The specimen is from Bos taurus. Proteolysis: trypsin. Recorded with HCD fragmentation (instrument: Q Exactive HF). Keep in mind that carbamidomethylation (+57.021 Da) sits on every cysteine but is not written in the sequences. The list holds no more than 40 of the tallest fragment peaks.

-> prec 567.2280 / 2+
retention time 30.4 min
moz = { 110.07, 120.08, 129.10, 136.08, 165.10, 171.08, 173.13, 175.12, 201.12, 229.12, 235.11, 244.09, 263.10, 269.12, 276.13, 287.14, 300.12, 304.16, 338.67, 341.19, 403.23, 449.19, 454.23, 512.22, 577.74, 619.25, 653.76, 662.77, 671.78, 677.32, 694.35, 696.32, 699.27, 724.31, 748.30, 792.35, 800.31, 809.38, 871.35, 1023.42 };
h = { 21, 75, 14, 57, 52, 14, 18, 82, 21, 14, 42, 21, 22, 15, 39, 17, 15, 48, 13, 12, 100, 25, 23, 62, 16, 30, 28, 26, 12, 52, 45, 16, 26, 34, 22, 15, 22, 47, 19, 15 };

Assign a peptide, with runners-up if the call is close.
DFATGFCCR
Probability correct: 99%

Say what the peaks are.
  120.08 imm F
  175.12 y1
  235.11 a2
  263.10 b2
  699.27 y5
  800.31 y6
  871.35 y7